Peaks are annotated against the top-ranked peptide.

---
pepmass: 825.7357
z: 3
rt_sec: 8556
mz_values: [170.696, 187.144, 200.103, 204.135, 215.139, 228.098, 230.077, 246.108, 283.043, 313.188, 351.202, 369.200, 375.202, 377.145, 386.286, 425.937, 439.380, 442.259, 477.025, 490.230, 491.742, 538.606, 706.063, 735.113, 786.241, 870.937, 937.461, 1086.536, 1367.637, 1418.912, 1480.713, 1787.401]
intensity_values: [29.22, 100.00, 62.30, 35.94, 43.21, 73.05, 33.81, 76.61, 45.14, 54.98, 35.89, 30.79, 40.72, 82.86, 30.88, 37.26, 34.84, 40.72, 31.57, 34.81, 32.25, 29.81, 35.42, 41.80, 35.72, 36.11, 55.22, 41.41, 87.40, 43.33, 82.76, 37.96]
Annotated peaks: 204.135 (y2), 228.098 (b3-H2O), 246.108 (b3), 351.202 (y3), 375.202 (internal-NFL), 377.145 (internal-FDN), 490.230 (internal-IFDN), 870.937 (y15 2+), 937.461 (y8), 1367.637 (y12), 1480.713 (y13)
Proposed sequence: SGTIFDNFLITDDVKEAEEFGK
Confidence: 0.90
Modified residues: none | Elemental formula: C111H167N25O39 | Calculated monoisotopic mass: 2474.1853 Da | Intensity explained: 42% | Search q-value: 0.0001 | Organism: Sparus aurata

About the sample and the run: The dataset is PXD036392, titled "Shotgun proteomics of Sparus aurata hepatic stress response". Species: Sparus aurata. The sample: material: liver; trial: overcrowding; time: 54 days. Peptides were generated by digestion with trypsin. Source instrument: Q Exactive.